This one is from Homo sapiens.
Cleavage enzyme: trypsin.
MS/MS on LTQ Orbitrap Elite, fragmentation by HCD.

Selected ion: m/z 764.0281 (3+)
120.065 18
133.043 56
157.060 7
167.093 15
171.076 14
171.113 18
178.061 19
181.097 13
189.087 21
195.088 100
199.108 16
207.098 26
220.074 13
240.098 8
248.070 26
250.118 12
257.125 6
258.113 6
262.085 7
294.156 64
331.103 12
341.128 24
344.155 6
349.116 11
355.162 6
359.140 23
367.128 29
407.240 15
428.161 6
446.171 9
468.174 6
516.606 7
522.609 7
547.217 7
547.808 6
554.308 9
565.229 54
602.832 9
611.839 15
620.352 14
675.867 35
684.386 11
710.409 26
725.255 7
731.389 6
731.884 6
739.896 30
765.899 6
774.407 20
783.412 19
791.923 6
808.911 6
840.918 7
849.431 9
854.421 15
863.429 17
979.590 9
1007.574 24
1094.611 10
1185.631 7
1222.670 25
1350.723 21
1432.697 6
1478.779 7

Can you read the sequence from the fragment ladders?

Precursor: m/z 764.0281; charge: 3+; neutral mass: 2289.062 Da.

y ions read from the C-terminal end; the starting point is water plus a proton (19.018):
y1 120.065: +101.047 = T
y2 207.098: +87.033 = S
y3 367.128: +160.030 = C(+57.02)
y4 468.174: +101.046 = T
y5 565.229: +97.055 = P
y6 725.255: +160.026 = C(+57.02)
Between the last y ion and the whole peptide (MH+): 1564.81 = residues left unassigned

Start at 1.007 (a proton) and follow the b series from the N-terminus:
b2 195.088: +194.081 = a gap that fits G + H (order open)
b3 294.156: +99.068 = V
b4 407.240: +113.084 = L/I
b5 554.308: +147.068 = F
b6 710.409: +156.101 = R
b 1007.574: +297.165 = residues left unassigned
b 1094.611: +87.037 = S
b 1222.670: +128.059 = Q
b 1350.723: +128.053 = Q
b 1478.779: +128.056 = Q

b 1478.779 plus y 725.255 differs from the neutral mass plus two protons by 87.04 = S

These singly charged ions give only part of the sequence: (194.081 Da)VLFR(297.165 Da)SQQQSC[+57.0215]PTC[+57.0215]ST. Leu and Ile weigh the same, so both are written L.

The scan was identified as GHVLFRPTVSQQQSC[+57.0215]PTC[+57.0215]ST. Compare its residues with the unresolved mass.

The gap of 194.081 is GH, calculated 194.080.
The gap of 297.165 is PTV, calculated 297.169.
Whole peptide: calculated 2289.063 Da, measured 2289.062.

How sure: near certain
Ions assigned: 195.088 b2; 294.156 b3; 133.043 C(cam) immonium; 565.229 y5; 675.867 b12++; 739.896 b13++; 367.128 y3; 710.409 b6; 248.070 internal SC[+57.0215]; 207.098 y2; 1222.670 b11; 1007.574 b9; 341.128 internal C[+57.0215]PT-H2O; 359.140 internal C[+57.0215]PT; 189.087 y2-H2O; 1350.723 b12; 774.407 b14-H2O++; 783.412 b14++; 171.113 internal PT-CO; 120.065 y1; 863.429 b15++; 199.108 internal PT; 407.240 b4; 167.093 a2; 854.421 b15-H2O++; 611.839 b11++; 220.074 internal SC[+57.0215]-CO; 181.097 internal PT-H2O; 349.116 y3-H2O; 1094.611 b10; 602.832 b11-H2O++; 446.171 internal SC[+57.0215]PT; 554.308 b5; 262.085 internal TC[+57.0215]; 1478.779 b13; 547.217 y5-H2O; 725.255 y6; 731.884 b13-NH3++ 13C; 344.155 internal SQQ; 257.125 internal QQ; 468.174 y4; 731.389 b13-NH3++; 547.808 b10++